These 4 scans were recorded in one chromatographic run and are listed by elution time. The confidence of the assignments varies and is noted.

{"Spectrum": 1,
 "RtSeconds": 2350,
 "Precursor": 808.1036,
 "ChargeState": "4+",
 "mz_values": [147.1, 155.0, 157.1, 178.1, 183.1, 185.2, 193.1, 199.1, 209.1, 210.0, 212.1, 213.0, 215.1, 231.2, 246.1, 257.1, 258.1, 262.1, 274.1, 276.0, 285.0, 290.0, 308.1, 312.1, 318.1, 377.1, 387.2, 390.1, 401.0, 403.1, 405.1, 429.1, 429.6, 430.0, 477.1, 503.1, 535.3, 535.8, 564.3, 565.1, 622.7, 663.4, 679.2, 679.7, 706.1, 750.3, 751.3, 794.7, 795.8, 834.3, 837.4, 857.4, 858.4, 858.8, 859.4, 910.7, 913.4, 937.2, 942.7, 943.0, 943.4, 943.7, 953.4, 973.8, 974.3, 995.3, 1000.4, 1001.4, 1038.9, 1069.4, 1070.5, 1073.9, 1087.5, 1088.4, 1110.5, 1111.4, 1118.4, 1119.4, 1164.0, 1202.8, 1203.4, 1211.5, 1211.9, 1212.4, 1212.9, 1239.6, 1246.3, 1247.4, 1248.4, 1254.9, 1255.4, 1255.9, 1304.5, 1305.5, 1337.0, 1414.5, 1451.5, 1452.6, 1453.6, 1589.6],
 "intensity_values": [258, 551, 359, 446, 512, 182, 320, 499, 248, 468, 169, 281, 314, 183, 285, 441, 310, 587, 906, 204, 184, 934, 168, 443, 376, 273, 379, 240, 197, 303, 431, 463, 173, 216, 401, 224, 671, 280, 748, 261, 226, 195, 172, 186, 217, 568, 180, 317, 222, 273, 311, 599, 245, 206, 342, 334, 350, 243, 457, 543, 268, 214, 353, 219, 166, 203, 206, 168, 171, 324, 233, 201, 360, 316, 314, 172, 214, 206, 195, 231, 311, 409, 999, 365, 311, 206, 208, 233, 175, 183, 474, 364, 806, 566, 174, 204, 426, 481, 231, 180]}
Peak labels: {"y1 +K": 147.1, "y2 +E": 276.0, "y3 +N": 390.1, "y4 +S": 477.1, "y5 +S": 564.3, "y6 +V": 663.4, "y7 +S": 750.3, "y8 +Y": 913.4, "y9 +S": 1000.4, "y10 +S": 1087.5, "y11 +C[Carbamidomethyl]": 1247.4, "y12 +G": 1304.5, "y13 +F": 1451.5, "y14++ +H": 794.7, "y15++ +K": 859.4, "y17++ +DD": 973.8, "y21++": 1211.9, "y22++ +S": 1255.4, "y22+++": 837.4, "y23++ +Y": 1337.0, "y24+++ +G": 910.7, "y25+++ +P": 943.0, "b2 +IC[Carbamidomethyl]": 274.1, "b3 +E": 403.1, "a2": 246.1, "y5 isotope": 565.1, "y7 isotope": 751.3, "y11 isotope": 1248.4, "y12 isotope": 1305.5, "y13 isotope": 1452.6}
Proposed peptide: IC[Carbamidomethyl]EPGYSPSYKDDKHFGC[Carbamidomethyl]SSYSVSSNEK isolated at M+1
Estimated probability: 0.99
Close rivals: n/a
Calculated mass: 3227.3812 Da
Intensity explained: 36%
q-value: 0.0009

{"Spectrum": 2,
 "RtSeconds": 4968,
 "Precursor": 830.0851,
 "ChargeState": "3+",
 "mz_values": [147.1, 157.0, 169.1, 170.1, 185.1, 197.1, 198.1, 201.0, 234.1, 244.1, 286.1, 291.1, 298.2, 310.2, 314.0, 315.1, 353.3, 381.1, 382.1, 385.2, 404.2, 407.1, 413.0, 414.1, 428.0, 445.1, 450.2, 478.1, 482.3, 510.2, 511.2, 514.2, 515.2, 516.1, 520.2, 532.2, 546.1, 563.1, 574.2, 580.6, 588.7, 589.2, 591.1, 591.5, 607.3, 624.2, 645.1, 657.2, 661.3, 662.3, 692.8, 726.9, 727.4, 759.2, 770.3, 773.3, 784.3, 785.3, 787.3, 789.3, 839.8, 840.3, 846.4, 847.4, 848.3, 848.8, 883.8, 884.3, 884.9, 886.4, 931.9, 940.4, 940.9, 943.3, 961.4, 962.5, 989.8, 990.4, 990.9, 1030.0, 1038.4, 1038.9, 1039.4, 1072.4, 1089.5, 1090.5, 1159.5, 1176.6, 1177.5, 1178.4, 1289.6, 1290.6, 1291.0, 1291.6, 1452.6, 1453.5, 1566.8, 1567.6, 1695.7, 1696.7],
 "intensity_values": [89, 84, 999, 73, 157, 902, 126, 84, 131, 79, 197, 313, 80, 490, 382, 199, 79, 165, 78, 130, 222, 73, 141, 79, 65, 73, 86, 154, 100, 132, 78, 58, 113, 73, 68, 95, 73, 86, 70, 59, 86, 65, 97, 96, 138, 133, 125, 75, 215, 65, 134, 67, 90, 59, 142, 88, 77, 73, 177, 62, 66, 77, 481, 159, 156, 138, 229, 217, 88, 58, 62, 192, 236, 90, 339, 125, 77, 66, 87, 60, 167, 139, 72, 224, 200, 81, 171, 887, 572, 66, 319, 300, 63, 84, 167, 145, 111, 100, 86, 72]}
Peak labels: {"y1 +K": 147.1, "y2 +S": 234.1, "y3 +G": 291.1, "y4 +L": 404.2, "y5 +Q": 532.2, "y6 +E": 661.3, "y7 +K": 789.3, "y8 +G": 846.4, "y9 +D": 961.4, "y10 +Q": 1089.5, "y11 +S": 1176.6, "y11++": 588.7, "y12 +L": 1289.6, "y12++": 645.1, "y13 +Y": 1452.6, "y13++": 726.9, "y14 +N": 1566.8, "y14++": 784.3, "y15 +E": 1695.7, "y15++": 848.8, "y16++ +A": 883.8, "y17++ +L": 940.9, "y18++ +V": 989.8, "y19++ +P": 1038.4, "y19+++": 692.8, "b2 +C[Pyro-carbamidomethyl]G": 201.0, "b3 +L": 314.0, "b4 +V": 413.0, "b5 +P": 510.2, "y5-H2O": 514.2, "y5-NH3": 515.2, "y10-NH3": 1072.4, "y11-NH3": 1159.5, "a3": 286.1, "a4": 385.2, "b6-H2O or b11-H2O++": 591.1, "y6 isotope": 662.3, "y8 isotope": 847.4, "y9 isotope": 962.5, "y10 isotope": 1090.5, "y11 isotope": 1177.5, "y12 isotope": 1290.6, "y13 isotope": 1453.5, "y14 isotope": 1567.6, "y15 isotope": 1696.7}
Proposed peptide: C[Pyro-carbamidomethyl]GLVPVLAENYLSQDGKEQLGSK
Estimated probability: 0.75
Close rivals: n/a

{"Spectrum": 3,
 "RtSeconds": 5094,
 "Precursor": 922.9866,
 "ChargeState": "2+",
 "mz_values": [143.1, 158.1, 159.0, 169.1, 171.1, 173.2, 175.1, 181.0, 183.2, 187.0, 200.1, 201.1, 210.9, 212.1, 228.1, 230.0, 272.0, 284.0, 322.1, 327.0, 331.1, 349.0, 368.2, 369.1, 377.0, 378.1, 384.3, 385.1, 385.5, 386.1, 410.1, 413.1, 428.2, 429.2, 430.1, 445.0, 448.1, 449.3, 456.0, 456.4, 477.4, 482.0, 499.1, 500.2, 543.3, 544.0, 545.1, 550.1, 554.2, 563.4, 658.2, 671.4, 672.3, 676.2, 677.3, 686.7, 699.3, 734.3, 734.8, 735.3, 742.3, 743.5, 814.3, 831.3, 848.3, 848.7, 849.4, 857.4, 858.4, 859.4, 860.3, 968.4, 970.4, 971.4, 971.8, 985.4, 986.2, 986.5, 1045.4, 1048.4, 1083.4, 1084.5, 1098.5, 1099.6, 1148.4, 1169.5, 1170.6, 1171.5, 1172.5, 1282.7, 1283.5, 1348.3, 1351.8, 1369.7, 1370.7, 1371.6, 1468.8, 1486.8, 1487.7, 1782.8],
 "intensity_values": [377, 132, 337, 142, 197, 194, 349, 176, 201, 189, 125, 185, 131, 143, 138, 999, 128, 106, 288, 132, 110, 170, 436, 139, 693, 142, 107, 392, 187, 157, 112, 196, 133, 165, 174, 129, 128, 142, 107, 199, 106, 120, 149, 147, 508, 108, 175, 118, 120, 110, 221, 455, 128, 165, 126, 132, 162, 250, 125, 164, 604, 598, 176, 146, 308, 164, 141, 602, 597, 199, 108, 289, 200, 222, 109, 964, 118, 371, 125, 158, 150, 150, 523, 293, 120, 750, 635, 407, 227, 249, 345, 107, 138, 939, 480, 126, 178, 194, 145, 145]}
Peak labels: {"y1 +R": 175.1, "y2 +F": 322.1, "y5 +LLE": 677.3, "y6 +G": 734.3, "y7 +N": 848.3, "y8 +H": 985.4, "y9 +L": 1098.5, "y10 +A": 1169.5, "y11 +L": 1282.7, "y12 +S": 1369.7, "y13 +V": 1468.8, "y13++": 734.8, "b2 +[Carbamidomethyl]-GD": 230.0, "b3 +F": 377.0, "b6 +VSL": 676.2, "y7-NH3": 831.3, "y8-NH3": 968.4, "b2-H2O": 212.1, "b5-H2O": 545.1, "b6-H2O": 658.2, "a3": 349.0, "a4": 448.1, "a10": 1083.4, "b3 isotope": 378.1, "y9 isotope": 1099.6, "y10 isotope": 1170.6, "y12 isotope": 1370.7}
Proposed peptide: [Carbamidomethyl]-GDFVSLALHNGLLEFR
Estimated probability: 0.40
Close rivals: GD[Carbamidomethyl]FVSLALHNGLLEFR (0.30)
These differ only in where the modification sits.

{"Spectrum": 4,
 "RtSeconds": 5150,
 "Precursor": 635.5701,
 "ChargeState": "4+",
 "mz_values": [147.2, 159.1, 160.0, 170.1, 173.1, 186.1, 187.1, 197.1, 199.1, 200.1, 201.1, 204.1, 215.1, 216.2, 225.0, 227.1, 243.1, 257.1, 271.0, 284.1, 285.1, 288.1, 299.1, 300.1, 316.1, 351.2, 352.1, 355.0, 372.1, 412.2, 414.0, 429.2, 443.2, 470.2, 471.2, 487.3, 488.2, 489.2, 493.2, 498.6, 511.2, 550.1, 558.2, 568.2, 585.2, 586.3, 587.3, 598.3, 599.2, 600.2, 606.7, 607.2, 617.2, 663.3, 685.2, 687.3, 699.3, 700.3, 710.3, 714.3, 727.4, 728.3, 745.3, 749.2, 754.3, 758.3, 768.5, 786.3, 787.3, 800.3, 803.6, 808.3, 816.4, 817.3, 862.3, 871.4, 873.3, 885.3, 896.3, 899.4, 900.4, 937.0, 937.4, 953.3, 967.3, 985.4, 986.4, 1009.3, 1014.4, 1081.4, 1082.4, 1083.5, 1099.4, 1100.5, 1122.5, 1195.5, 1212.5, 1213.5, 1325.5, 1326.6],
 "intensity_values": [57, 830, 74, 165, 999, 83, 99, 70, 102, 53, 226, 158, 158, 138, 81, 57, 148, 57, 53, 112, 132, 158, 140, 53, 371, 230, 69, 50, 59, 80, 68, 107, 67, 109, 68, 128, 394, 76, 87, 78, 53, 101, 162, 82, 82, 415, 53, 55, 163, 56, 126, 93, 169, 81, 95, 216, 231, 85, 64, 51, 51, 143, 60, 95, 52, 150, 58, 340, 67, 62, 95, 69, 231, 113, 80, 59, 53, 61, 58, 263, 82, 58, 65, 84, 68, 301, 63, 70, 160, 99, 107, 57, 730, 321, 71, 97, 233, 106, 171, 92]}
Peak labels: {"y1 +K": 147.2, "y2 +G": 204.1, "y5 +GPE": 487.3, "y8 +SLE": 816.4, "y14++": 714.3, "y17++ +KVD": 885.3, "b14++": 699.3, "b17++ +PDL": 862.3, "y2-H2O": 186.1, "y3-NH3": 316.1, "y4-H2O": 412.2, "y5-NH3": 470.2, "y6-NH3": 599.2, "b2-NH3": 170.1, "a2": 159.1, "b2 or y2-NH3": 187.1, "y12++ or b12++": 606.7, "y12 or b12": 1212.5, "y6-NH3 isotope": 600.2, "y8 isotope": 817.3}
Proposed peptide: AN[Deamidated]VDISAPKVDTNAPDLSLEGPEGK isolated at M+1
Estimated probability: 0.60
Close rivals: ANVDISAPKVDTN[Deamidated]APDLSLEGPEGK isolated at M+1 (0.25)

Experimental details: The protease used was trypsin. Tandem mass spectra were obtained by HCD. Fragments were measured at unit resolution, so match them within 0.5 m/z.